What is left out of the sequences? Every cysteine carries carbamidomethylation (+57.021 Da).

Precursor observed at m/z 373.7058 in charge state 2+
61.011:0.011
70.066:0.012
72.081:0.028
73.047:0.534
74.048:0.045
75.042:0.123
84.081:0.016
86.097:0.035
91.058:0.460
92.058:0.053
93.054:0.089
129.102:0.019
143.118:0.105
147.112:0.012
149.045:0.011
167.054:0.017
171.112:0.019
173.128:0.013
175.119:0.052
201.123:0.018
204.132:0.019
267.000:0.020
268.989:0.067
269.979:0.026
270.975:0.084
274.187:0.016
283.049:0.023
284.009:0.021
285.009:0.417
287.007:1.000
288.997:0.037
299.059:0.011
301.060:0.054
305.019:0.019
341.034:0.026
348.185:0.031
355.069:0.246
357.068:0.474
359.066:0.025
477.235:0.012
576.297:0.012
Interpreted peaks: 143.118: a2, 86.097: immonium L/I, 348.185: y4, 72.081: immonium V, 129.102: y1-H2O, 171.112: b2, 204.132: y2, 84.081: immonium K-NH3, 147.112: y1, 576.297: y6, 477.235: y5
Ranked matches:
  GIVEGSGK	0.90
Modified residues: none; Theoretical neutral mass: 745.3970 Da; Intensity explained: 7%; Bond coverage: 5 of 7; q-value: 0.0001; Species: Streptococcus pneumoniae; Observed mass: 745.397 Da; Residues the ladder does not order: G1-I2, G5-S6

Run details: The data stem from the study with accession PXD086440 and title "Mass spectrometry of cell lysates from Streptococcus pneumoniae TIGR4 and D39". Species in the dataset: Streptococcus pneumoniae TIGR4 and Streptococcus pneumoniae D39. The proteins had been digested by trypsin. Instrument: Q Exactive HF.